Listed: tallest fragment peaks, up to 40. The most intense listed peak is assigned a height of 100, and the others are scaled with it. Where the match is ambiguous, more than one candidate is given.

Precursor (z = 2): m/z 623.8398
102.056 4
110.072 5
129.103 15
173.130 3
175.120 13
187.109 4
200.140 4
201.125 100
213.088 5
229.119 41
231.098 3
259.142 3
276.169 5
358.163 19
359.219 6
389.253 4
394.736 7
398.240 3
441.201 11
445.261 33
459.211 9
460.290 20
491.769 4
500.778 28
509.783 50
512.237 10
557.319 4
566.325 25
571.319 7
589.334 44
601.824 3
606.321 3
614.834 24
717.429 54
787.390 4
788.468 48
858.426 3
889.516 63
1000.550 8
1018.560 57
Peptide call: DIETAKEALTR, 99%
Precursor mass error: +6.9 ppm; Intensity explained: 95%; Backbone bonds with an ion: 10 of 10; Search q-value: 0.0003; Source protein: Large ribosomal subunit protein uL16 (rplP, A0A4P6HNT5); Measured neutral mass: 1245.665 Da
Identified fragments:
- E immonium, 102.056
- y1, 175.120
- int(AK), 200.140
- a2, 201.125
- int(ET-H2O), 213.088
- b2, 229.119
- int(ET), 231.098
- y2-NH3, 259.142
- y2, 276.169
- b3, 358.163
- y6 2+, 359.219
- y3, 389.253
- y7 2+, 394.736
- b4-H2O, 441.201
- y8 2+, 445.261
- b4, 459.211
- y4, 460.290
- y9-H2O 2+, 500.778
- y9 2+, 509.783
- b5-H2O, 512.237
- y10-H2O 2+, 557.319
- y10 2+, 566.325
- y5-H2O, 571.319
- y5, 589.334
- parent-H2O 2+, 614.834
- y6, 717.429
- b7, 787.390
- y7, 788.468
- b8, 858.426
- y8, 889.516
- y9-H2O, 1000.550
- y9, 1018.560

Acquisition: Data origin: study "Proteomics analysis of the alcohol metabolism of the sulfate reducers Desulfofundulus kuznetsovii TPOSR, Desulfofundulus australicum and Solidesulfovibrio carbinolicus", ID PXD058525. Label-free proteomics of sulfate-reducing bacteria grown on different alcohols as electron donors, with lactate as a non-alcohol control, to identify the alcohol dehydrogenases and aldehyde oxidoreductases used. Desulfofundulus kuznetsovii TPOSR was grown on methanol, ethanol, propanediols, butanol, pentanol and heptanol, with and without cobalt and vitamin B12. Desulfofundulus australicum and Solidesulfovibrio carbinolicus were grown on methanol, ethanol and lactate, in biological triplicates. The digestion used trypsin. Acquisition: HCD on Orbitrap Exploris 480.